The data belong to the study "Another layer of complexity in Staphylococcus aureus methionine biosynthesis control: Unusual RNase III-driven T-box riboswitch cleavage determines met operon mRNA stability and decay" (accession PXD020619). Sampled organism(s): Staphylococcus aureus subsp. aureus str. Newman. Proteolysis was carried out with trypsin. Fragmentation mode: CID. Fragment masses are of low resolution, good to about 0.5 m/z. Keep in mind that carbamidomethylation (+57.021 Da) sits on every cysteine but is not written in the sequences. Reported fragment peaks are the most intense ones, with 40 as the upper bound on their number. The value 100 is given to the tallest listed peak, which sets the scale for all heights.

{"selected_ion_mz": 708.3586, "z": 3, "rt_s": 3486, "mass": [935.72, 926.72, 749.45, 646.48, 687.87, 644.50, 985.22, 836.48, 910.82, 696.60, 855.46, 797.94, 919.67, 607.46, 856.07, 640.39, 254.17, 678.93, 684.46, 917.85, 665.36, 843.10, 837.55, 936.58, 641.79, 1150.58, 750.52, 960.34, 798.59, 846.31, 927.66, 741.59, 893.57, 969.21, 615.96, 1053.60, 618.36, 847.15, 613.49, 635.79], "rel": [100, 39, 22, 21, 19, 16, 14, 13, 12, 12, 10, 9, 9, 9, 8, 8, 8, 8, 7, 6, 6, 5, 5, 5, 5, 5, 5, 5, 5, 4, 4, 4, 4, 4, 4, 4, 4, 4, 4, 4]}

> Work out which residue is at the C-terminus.
Lysine, i.e. K.

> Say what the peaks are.
- b18++, 935.72
- b18-H2O++, 926.72
- y7, 749.45
- y18+++, 646.48
- b13++, 687.87
- b12++, 644.50
- b19++, 985.22
- y8, 836.48
- y17-H2O++ or y17-NH3++, 910.82
- y16++, 855.46
- y15++, 797.94
- y17++, 919.67
- y2, 254.17
- y13++, 684.46
- y8 iso1, 837.55
- b11, 1150.58
- y7 iso1, 750.52
- y14++, 741.59
- b8, 893.57
- y18++, 969.21
- y12++, 615.96
- y17+++, 613.49

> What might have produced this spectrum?
ADVQDLNHGTVHSPSPVDVK(+8)
Estimated confidence: secure, 99%